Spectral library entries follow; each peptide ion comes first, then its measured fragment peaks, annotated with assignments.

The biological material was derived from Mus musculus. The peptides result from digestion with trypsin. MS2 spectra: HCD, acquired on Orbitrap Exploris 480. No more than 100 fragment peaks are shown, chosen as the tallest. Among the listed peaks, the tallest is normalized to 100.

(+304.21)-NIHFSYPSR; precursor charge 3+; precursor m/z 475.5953
120.082 : 34 F immonium
136.077 : 24 Y immonium
143.427 : 3
156.078 : 8
157.098 : 10 internal PS-CO
158.093 : 7 y_1-NH3
159.092 : 5
166.062 : 5
167.082 : 6 internal PS-H2O
171.541 : 4
175.120 : 36 y_1
183.057 : 27
185.093 : 13 internal PS
197.130 : 4
202.120 : 7
223.109 : 6
230.172 : 9
240.077 : 5
241.096 : 5
241.772 : 3
246.818 : 4
252.949 : 4
257.142 : 8 internal HF-CO
272.174 : 12
285.136 : 8 internal HF
299.173 : 10
305.216 : 18 intact tag
321.208 : 18
324.169 : 8
335.207 : 14 b_3++
341.196 : 7 y_3-H2O
342.179 : 35 y_3-NH3
359.206 : 17 y_3
367.223 : 5
376.254 : 10
387.745 : 4
388.290 : 3
390.306 : 11
391.266 : 5 a_1
415.904 : 4
418.223 : 20
418.259 : 4
418.302 : 23
419.260 : 100 b_1
420.207 : 4
443.251 : 5 b_5-H2O++
445.841 : 5
447.220 : 6 y_7++
451.323 : 39
504.350 : 45 a_2
507.313 : 5
508.344 : 6
522.271 : 16 y_4
525.140 : 3
532.345 : 100 b_2
546.398 : 5
547.399 : 7
564.407 : 9
579.382 : 10
591.294 : 4 y_5-H2O
609.303 : 76 y_5
651.440 : 4
652.443 : 9
669.405 : 5 b_3
675.440 : 7
680.398 : 4
738.361 : 10 y_6-H2O
748.494 : 6
749.497 : 10
756.372 : 77 y_6
789.405 : 5
789.532 : 4
790.406 : 9
840.885 : 4
893.433 : 18 y_7
1090.740 : 4
1180.998 : 4
1376.922 : 4
Confidence in the match: confident

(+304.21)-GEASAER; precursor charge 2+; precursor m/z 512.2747
120.082 : 8
136.077 : 8
138.056 : 7
141.067 : 3
143.082 : 5
145.061 : 3
147.114 : 5
152.083 : 5
154.062 : 5
157.062 : 3
157.109 : 3 y_1-H2O
158.093 : 15 y_1-NH3
159.077 : 4
171.077 : 3
173.093 : 6
175.120 : 100 y_1
195.089 : 4
195.254 : 3
199.730 : 3
209.141 : 7
212.105 : 4
230.172 : 9
232.179 : 4
237.136 : 6
258.110 : 3
269.126 : 7
270.111 : 3 internal EAS-H2O
271.178 : 3
286.106 : 3
287.137 : 6 y_2-NH3
288.120 : 3 internal EAS
292.124 : 3
295.153 : 4
304.164 : 3 y_2
305.216 : 3 intact tag
312.180 : 3
316.173 : 4
333.211 : 3
340.163 : 6
358.174 : 5 y_3-NH3
375.201 : 4 y_3
375.237 : 4
381.215 : 3
388.290 : 4
399.238 : 5
411.152 : 3
413.265 : 3
434.863 : 4
434.912 : 3
435.183 : 3
443.221 : 7
451.323 : 18
459.233 : 3
462.234 : 6 y_4
478.190 : 3
483.255 : 3
484.310 : 4
484.333 : 3
491.281 : 13 b_2
494.237 : 4
495.215 : 4
495.306 : 4
503.270 : 3 p-H2O++
516.245 : 3 y_5-NH3
532.254 : 3
533.272 : 25 y_5
562.318 : 13 b_3
565.367 : 5
588.534 : 3
599.275 : 5
631.342 : 8 b_4-H2O
649.352 : 18 b_4
650.419 : 3
670.314 : 4
677.641 : 3
692.394 : 5 a_5
694.313 : 4
702.378 : 3 b_5-H2O
719.337 : 5
720.390 : 18 b_5
726.097 : 3
776.360 : 4
794.380 : 11
809.382 : 3
810.379 : 3
844.391 : 3
845.382 : 13
848.392 : 4
849.398 : 9
849.439 : 4 b_6
851.401 : 15
861.414 : 12
862.409 : 46
863.408 : 52
866.418 : 63
867.421 : 72
868.427 : 91
893.409 : 3
894.414 : 3
895.417 : 7
Confidence in the match: fairly confident

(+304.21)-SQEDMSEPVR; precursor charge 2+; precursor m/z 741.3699
140.083 : 2
158.093 : 9 y_1-NH3
169.135 : 13
175.120 : 56 y_1
175.125 : 3
185.104 : 2
197.130 : 8
199.072 : 3
201.124 : 6
212.140 : 3
214.156 : 3
216.099 : 3
230.152 : 3
230.172 : 9
242.151 : 12
248.196 : 3
255.139 : 3
255.147 : 48
257.162 : 5 y_2-NH3
270.147 : 50
272.174 : 21
305.216 : 3 intact tag
311.209 : 2
312.168 : 6
313.189 : 2
314.209 : 5
341.220 : 3
353.232 : 2 y_3-H2O
354.203 : 3
354.216 : 40 y_3-NH3
356.195 : 21
369.216 : 32
371.243 : 69 y_3
373.138 : 3 internal QED
373.221 : 7
382.694 : 3
392.248 : 9 b_1
411.236 : 2
452.252 : 3
453.236 : 3
470.264 : 20
472.290 : 2
483.259 : 2 y_4-NH3
491.727 : 3
500.285 : 5 y_4
520.307 : 6 b_2
552.279 : 3
573.201 : 2
585.374 : 3
587.316 : 7 y_5
628.846 : 2
649.350 : 7 b_3
676.336 : 2
682.390 : 4
691.014 : 2
697.403 : 65
718.359 : 98 y_6
723.419 : 14
732.367 : 3 p-H2O++
732.862 : 4 p-NH3++
764.338 : 2
764.379 : 39 b_4
816.359 : 6 y_7-NH3
833.387 : 18 y_7
867.424 : 2 a_5
895.423 : 8 b_5
895.469 : 2
955.371 : 3
962.428 : 6 y_8
964.442 : 6 b_6-H2O
982.453 : 12 b_6
1083.499 : 6 a_7
1090.491 : 7 y_9
1093.484 : 7 b_7-H2O
1111.496 : 21 b_7
1177.525 : 7
1231.540 : 2
1234.539 : 2
1249.556 : 4
1250.556 : 6
1252.567 : 9
1291.573 : 3
1302.576 : 3
1303.574 : 16
1306.579 : 5
1307.585 : 12
1308.593 : 15
1309.590 : 21
1319.600 : 9
1320.596 : 49
1321.595 : 68
1324.605 : 60
1325.609 : 72
1326.612 : 100
1348.594 : 2
1349.588 : 3
1350.587 : 4
1352.597 : 5
1353.601 : 6
1355.609 : 8
Confidence in the match: confident